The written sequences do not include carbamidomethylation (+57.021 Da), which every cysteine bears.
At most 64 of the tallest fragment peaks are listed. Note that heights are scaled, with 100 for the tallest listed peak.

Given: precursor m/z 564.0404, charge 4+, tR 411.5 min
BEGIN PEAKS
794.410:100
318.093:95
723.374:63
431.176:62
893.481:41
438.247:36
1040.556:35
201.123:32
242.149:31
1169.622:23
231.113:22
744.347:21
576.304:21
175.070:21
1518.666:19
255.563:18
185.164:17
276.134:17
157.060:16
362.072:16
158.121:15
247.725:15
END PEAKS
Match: SDDLIAEEVIQFVAGEVGPHK
Chance of being right: 0.90
Other possibilities: n/a
Mods: none
Elemental formula: C100H157N25O34
Theoretical neutral mass: 2252.1325 Da
Protein match: Luciferin 4-monooxygenase (TRIADDRAFT_56199, B3RXG4)
Protein positions: 438-458
Measured neutral mass: 2252.132 Da
Residues the ladder does not order: S1-D3, I5-E7, E8-Q11, G15-V17, G18-K21
Annotated peaks: a2 (175.070), internal IQ (242.149), internal QF (276.134), b3 (318.093), b4 (431.176), y4 (438.247), y11-NH3++ (576.304), y7 (723.374), b7 (744.347), y8 (794.410), y9 (893.481), y10 (1040.556)

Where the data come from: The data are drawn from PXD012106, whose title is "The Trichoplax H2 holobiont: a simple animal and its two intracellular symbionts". Derived from Trichoplax sp. H2. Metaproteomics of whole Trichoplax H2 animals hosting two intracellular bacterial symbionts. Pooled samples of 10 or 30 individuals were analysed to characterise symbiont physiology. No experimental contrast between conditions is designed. Sample details: material: whole animals. Protease used: trypsin. The fragmentation method was HCD, and the measurements were made on Q Exactive.